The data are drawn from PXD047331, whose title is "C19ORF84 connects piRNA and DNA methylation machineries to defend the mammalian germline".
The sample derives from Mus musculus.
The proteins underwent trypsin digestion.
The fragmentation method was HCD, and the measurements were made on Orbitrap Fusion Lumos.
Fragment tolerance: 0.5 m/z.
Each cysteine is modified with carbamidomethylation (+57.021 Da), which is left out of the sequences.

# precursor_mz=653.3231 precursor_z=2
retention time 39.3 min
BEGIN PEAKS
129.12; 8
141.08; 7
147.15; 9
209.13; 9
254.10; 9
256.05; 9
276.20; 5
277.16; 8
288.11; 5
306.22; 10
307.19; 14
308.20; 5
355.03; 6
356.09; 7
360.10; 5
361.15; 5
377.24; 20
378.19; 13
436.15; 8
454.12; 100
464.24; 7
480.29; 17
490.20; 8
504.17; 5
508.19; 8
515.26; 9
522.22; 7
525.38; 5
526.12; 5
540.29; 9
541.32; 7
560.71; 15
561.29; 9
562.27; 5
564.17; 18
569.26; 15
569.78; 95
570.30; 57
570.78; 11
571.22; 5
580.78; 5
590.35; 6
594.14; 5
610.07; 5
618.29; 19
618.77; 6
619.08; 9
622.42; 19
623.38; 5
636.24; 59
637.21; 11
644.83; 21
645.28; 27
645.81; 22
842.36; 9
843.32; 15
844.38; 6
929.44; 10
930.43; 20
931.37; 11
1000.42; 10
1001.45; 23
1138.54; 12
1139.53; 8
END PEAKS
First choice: APHASPSHTLCK
Chance of being right: 99%
Could also be: none found
Modifications: only the fixed ones; Molecular formula: C55H88N18O17S; Calculated mass: 1304.6296 Da; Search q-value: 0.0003; Protein: SH2 domain-containing protein 3C (Sh2d3c, Q9QZS8); Location: 461-472; Organism: Mus musculus
Fragment assignments: 129.12 y1-H2O | 141.08 a2 | 147.15 y1 | 288.11 b3-H2O | 306.22 b3 | 307.19 y2 | 377.24 b4 | 436.15 a5 | 464.24 b5 | 504.17 y4-NH3 | 561.29 b6 | 569.78 y10(2+) | 842.36 y7 | 929.44 y8 | 1000.42 y9